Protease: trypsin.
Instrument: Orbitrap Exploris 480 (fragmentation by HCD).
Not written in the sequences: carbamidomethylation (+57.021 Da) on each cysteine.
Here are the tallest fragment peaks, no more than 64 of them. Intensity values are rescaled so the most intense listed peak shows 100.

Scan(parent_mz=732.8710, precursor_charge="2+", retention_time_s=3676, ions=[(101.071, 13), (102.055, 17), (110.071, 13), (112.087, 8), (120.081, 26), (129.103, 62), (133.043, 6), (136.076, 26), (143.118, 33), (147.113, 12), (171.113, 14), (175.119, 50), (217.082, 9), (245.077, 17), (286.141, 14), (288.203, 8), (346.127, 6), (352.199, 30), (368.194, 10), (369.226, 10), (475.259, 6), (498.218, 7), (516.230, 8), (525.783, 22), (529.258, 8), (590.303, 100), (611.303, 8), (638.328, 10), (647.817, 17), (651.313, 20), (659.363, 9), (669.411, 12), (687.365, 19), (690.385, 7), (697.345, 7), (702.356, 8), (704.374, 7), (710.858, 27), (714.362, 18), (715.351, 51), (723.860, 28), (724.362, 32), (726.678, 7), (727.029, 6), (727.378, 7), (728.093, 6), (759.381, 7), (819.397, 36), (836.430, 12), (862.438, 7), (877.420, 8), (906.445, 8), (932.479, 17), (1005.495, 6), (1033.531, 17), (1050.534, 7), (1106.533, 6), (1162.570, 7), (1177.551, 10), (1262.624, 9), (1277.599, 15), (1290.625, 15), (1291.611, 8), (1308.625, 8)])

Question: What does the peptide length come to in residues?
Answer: Length: 12 residues.

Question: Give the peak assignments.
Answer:
y1 175.119
y2 288.203
y6 836.430
y7 2+ 475.259
y8 2+ 525.783
y9 2+ 590.303
y10 2+ 647.817
b2 171.113
b3 286.141
b5 516.230
b10 1177.551
b11 1290.625
y5-NH3 659.363
y6-NH3 819.397
y7-NH3 932.479
y8-NH3 1033.531
y9-NH3 1162.570
y10-NH3 1277.599
b5-H2O 498.218
b6-H2O 611.303
a2 143.118
a11 1262.624
prec-H2O 2+ 723.860
prec-NH3 2+ 724.362
internal DE-CO 217.082
internal DE 245.077
internal DET 346.127
immonium E 102.055
immonium R-NH3 112.087
immonium C(cam) 133.043

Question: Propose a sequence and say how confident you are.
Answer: GIDETICTMRLR
Est. probability: 0.99
Other contenders: -

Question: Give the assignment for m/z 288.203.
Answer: m/z 288.203 is assigned as y2, that is, the last 2 residues (LR), charge 1+.

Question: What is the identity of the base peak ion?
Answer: The ion observed at m/z 590.303 is y9 2+. It represents the last 9 residues (ETICTMRLR), charge 2+.

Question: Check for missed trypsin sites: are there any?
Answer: The missed-cleavage count is 1, with no cut after R10.